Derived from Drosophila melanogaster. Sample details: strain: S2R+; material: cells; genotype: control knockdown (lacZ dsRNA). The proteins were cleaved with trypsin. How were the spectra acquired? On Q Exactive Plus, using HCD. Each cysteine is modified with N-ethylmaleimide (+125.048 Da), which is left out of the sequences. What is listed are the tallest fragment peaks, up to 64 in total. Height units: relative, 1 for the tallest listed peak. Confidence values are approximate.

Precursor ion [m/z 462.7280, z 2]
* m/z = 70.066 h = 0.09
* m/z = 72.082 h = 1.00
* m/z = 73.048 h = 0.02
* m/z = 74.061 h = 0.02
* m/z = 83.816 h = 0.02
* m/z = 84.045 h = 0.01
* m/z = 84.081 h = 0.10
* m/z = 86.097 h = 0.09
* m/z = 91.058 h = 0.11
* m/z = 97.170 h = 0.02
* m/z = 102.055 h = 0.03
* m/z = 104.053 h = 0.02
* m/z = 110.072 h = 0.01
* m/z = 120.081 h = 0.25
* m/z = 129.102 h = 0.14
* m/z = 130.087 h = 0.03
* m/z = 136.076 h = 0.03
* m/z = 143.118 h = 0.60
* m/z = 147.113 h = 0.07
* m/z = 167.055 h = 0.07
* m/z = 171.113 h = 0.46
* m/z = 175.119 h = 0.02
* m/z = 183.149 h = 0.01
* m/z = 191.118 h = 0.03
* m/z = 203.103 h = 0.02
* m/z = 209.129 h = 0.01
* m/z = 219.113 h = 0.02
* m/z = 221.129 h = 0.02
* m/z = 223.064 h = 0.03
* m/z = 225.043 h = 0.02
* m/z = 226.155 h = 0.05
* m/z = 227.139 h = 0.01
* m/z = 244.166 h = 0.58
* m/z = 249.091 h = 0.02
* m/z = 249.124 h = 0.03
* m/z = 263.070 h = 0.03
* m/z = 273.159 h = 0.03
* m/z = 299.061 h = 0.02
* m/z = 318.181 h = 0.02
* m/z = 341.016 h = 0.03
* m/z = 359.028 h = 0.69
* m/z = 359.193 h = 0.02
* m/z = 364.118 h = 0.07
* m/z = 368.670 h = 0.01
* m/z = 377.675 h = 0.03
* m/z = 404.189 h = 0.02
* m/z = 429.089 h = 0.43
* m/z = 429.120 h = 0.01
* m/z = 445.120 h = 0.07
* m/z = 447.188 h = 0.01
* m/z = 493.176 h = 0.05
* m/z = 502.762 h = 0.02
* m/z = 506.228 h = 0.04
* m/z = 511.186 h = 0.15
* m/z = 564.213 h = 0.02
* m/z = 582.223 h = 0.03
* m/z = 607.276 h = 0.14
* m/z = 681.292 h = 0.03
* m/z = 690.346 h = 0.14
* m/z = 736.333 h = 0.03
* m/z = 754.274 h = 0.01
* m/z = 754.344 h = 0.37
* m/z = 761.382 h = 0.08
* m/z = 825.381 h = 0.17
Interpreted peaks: {"y1": 147.113, "y2": 244.166, "y3": 359.193, "y4": 506.228, "y5": 607.276, "y6": 754.344, "y6^2+": 377.675, "y7": 825.381, "b2": 171.113, "b3": 318.181, "b6": 681.292, "y1-18": 129.102, "y1-17": 130.087, "y2-18": 226.155, "y2-17": 227.139, "y6-64": 690.346, "y6-18": 736.333, "y6-18^2+": 368.670, "y7-64": 761.382, "y7-18^2+": 404.189, "a2": 143.118, "internal-AF-28": 191.118, "internal-AF": 219.113, "internal-FT-28": 221.129, "internal-TM[Oxidation]": 249.091, "internal-FT": 249.124, "internal-M[Oxidation]D": 263.070, "internal-TM[Oxidation]D": 364.118, "internal-FTM[Oxidation]D": 511.186, "imm(P)": 70.066, "imm(V)": 72.082, "imm(T)": 74.061, "imm(K-17)": 84.081, "imm(M)": 104.053, "imm(F)": 120.081}
Call: VAFTM[Oxidation]DPK (very high, 99%)
Mods: oxidation on M5
Chemical formula: C41H65N9O13S
Precursor mass error: -0.9 ppm
Share of listed intensity explained: 71%
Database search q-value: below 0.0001
Order taken from the database: none